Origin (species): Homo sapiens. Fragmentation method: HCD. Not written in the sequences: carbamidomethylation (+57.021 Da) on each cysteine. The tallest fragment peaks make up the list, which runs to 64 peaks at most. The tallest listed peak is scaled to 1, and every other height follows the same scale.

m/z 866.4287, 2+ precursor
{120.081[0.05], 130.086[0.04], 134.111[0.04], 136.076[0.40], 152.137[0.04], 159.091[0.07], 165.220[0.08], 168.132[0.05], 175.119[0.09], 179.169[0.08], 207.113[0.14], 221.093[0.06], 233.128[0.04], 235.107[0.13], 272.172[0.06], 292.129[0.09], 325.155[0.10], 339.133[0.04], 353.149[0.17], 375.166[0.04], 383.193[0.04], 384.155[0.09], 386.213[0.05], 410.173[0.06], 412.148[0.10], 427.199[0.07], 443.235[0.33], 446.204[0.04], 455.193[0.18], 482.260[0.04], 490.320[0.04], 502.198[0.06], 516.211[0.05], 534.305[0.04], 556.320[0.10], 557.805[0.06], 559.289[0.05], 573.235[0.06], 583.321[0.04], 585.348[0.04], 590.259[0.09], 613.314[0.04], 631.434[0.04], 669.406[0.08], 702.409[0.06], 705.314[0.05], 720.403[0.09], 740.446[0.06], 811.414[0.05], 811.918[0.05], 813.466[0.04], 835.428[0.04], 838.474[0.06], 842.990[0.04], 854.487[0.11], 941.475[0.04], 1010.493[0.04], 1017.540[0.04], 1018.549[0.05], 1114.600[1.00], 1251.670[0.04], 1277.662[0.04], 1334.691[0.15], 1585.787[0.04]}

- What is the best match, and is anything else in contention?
  AYYGYPYNALIGPNR, probability 0.99

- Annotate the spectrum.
  136.076 [immonium Y], 175.119 [y(1)+], 207.113 [a(2)+], 221.093 [internal YG], 235.107 [b(2)+], 375.166 [internal PYN], 384.155 [internal YYG], 386.213 [y(3)+], 427.199 [a(4)+], 443.235 [y(4)+], 446.204 [internal PYNA], 455.193 [b(4)+], 556.320 [y(5)+], 557.805 [y(10)++], 559.289 [internal PYNAL], 669.406 [y(6)+], 740.446 [y(7)+], 854.487 [y(8)+], 1017.540 [y(9)+], 1018.549 [y(9)+ iso1], 1114.600 [y(10)+], 1277.662 [y(11)+], 1334.691 [y(12)+]

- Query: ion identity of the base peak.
  What appears at m/z 1114.600 is y(10)+, namely the last 10 residues (PYNALIGPNR), charge 1+.

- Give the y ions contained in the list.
  y1, y3, y4, y5, y6, y7, y8, y9, y10, y11 and y12.